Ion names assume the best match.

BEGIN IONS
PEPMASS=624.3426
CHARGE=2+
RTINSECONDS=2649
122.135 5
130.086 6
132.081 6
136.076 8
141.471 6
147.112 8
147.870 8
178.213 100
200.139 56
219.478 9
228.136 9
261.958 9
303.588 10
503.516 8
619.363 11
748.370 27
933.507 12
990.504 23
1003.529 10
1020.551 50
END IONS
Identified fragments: 147.112 y1, 619.363 y4, 933.507 y7, 1020.551 y8, 228.136 b2, 130.086 y1-NH3, 1003.529 y8-NH3, 200.139 a2
Ranking:
1) NISNTVMK[GG]VK	strong, 90%
Modifications: a diglycine remnant of ubiquitin on K8
Chemical formula: C52H94N16O17S
Precursor error: +0.2 ppm
Species: Homo sapiens
Neutral mass: 1246.671 Da
Residues the ladder does not order: N1-I2, N4-V6, M7-V9

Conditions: Biological source: Homo sapiens. Sample conditions: strain: HEK293T; material: cells; genotype: mysterin RING finger mutant (H4014N) overexpression; extract: K-ε-GG ubiquitin remnant peptide enrichment. Cleavage enzyme: trypsin. Spectra were acquired by HCD fragmentation; the instrument was Orbitrap Fusion Lumos.